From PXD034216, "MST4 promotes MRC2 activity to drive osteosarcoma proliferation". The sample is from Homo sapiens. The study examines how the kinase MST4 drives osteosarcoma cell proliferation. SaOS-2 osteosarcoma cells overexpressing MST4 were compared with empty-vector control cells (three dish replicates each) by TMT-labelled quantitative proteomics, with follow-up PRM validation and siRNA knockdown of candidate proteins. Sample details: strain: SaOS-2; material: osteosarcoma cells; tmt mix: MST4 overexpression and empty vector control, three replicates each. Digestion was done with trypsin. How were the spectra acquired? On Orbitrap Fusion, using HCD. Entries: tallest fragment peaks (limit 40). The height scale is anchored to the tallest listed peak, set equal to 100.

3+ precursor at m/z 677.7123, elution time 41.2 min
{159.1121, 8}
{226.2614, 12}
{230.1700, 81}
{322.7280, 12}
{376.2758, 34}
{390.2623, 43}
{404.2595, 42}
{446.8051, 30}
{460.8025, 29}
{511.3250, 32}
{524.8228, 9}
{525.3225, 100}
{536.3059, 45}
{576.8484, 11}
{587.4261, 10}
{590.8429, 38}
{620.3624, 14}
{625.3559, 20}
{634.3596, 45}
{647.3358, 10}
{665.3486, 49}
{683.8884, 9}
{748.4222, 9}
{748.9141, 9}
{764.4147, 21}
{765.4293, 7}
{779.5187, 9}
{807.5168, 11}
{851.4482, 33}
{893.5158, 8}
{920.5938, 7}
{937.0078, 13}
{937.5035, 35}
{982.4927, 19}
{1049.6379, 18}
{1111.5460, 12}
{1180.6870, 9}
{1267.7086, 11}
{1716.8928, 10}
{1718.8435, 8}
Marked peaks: y1 +K[TMT6plex] at 376.2758, y2 +C[Carbamidomethyl] at 536.3059, y3 +E at 665.3486, y4 +V at 764.4147, y5 +S at 851.4482, y6 +M at 982.4927, b1 +[TMT6plex]-K[TMT6plex] at 587.4261, b2^2+ +G at 322.7280, b3 +Y at 807.5168, b3^2+ at 404.2595, b4 +L at 920.5938, b4^2+ at 460.8025, b5 +E at 1049.6379, b5^2+ at 525.3225, b6 +M at 1180.6870, b6^2+ at 590.8429, b7 +S at 1267.7086, b7^2+ at 634.3596, b8^2+ +V at 683.8884, y3-18 at 647.3358, b7-18^2+ at 625.3559, a3 at 779.5187, tag ion at 230.1700
Assignment: [TMT6plex]-K[TMT6plex]GYLEMSVEC[Carbamidomethyl]K[TMT6plex] (confidence 99%)
Modifications: a TMT 6/10/11-plex tag on the N-terminus, a TMT 6/10/11-plex tag on K1, carbamidomethylation on C10 and a TMT 6/10/11-plex tag on K11; Precursor error: +0.1 ppm; Cleavages seen: 10 of 10; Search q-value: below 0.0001; Protein's organism: Homo sapiens